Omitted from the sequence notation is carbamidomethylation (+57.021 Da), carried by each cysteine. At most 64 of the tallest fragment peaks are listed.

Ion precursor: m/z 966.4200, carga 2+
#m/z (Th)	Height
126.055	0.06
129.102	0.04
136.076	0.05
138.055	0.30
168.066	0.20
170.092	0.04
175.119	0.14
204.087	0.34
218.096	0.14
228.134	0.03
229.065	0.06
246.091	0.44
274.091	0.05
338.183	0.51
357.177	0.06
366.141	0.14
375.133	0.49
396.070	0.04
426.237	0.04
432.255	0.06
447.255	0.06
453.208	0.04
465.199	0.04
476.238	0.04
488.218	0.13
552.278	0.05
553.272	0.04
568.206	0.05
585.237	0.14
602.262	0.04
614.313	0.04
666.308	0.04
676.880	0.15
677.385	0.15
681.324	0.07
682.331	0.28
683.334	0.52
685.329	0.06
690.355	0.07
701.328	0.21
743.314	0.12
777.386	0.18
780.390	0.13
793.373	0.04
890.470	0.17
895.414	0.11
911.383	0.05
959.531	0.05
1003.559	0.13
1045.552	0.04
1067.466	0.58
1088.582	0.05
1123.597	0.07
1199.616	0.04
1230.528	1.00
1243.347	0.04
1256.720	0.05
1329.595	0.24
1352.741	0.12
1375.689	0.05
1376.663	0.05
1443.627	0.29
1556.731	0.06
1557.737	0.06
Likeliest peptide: NMELNVYGDDVEVDYR with an M+1 precursor (0.90)
Modified residues: none
Explained intensity: 58%
Bonds covered: 13 of 15
Protein's organism: Homo sapiens
Annotated peaks:
* 175.12 = y1+
* 338.18 = y2+
* 453.21 = y3+
* 552.28 = y4+
* 681.32 = y5+
* 780.39 = y6+
* 895.41 = y7+
* 1067.47 = y9+
* 1230.53 = y10+
* 1329.60 = y11+
* 1443.63 = y12+
* 1556.73 = y13+
* 246.09 = b2+
* 375.13 = b3+
* 488.22 = b4+
* 602.26 = b5+
* 701.33 = b6+
* 229.07 = b2-NH3+
* 585.24 = b5-NH3+
* 218.10 = a2+
* 228.13 = int(LN)
* 357.18 = int(ELN)
* 136.08 = immonium Y
* 682.33 = y5+ M+1
* 1557.74 = y13+ M+1

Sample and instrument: The biological source of the sample is Homo sapiens. The protease used was trypsin. Method used for fragmentation: HCD.